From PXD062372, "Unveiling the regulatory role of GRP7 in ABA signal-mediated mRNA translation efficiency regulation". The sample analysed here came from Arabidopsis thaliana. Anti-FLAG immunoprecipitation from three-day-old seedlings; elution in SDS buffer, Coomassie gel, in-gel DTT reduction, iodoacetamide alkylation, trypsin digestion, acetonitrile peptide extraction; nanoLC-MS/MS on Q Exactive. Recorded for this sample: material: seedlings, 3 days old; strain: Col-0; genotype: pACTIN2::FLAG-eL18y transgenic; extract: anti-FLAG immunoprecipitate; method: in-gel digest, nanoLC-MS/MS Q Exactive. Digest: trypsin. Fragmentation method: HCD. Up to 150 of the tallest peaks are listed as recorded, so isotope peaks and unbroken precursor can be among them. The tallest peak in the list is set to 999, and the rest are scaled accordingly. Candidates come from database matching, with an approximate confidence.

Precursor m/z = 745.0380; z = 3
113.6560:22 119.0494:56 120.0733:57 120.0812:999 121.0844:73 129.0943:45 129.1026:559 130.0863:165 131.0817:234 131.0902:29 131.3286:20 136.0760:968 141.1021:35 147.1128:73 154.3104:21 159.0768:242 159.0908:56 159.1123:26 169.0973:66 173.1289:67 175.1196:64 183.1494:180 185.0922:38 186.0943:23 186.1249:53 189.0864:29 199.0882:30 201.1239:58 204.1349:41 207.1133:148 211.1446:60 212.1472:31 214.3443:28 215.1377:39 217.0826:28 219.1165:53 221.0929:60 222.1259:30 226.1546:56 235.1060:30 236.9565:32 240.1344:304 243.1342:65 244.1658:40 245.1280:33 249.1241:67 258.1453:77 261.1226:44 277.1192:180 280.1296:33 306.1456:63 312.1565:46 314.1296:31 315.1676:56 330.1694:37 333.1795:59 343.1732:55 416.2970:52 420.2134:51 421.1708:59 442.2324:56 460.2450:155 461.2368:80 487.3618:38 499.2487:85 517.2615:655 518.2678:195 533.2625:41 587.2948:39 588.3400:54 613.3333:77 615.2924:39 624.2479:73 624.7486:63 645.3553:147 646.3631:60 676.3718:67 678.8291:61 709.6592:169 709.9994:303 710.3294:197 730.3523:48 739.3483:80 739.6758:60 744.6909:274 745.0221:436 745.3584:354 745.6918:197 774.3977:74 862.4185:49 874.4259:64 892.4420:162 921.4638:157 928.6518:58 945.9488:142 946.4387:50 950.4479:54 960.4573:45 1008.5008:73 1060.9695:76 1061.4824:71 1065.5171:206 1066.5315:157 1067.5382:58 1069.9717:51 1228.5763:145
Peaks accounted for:
F immonium 120.0812
F immonium isotope 121.0844
y1-18 129.1026
y1-17 130.0863
a2 131.0817
y1-17 isotope 131.0902
Y immonium 136.0760
y1 147.1128
b2 159.0768
internal-SI-28 173.1289
internal-PS 185.0922
internal-ES-28 189.0864
internal-SI 201.1239
internal-SF-28 207.1133
internal-LE-28 215.1377
internal-ES 217.0826
internal-YG 221.0929
internal-KP 226.1546
internal-SF 235.1060
internal-EK-18 240.1344
internal-LE 243.1342
internal-FE-28 249.1241
internal-EK 258.1453
internal-FE 277.1192
b3 306.1456
y2-18 315.1676
b6-17^2+ 330.1694
y2 333.1795
y3 420.2134
internal-GSFE 421.1708
internal-EKPS 442.2324
y7^2+ 461.2368
y4-18 499.2487
y4 517.2615
y4 isotope 518.2678
y9^2+ 533.2625
y5 645.3553
y5 isotope 646.3631
b6 676.3718
b13^2+ 730.3523
y6 774.3977
b8-18 874.4259
b8 892.4420
y7 921.4638
y8 1008.5008
y9 1065.5171
y10 1228.5763
Best hit: SAFEKLESIYGSFEKPSE(cam)K
Certainty: favoured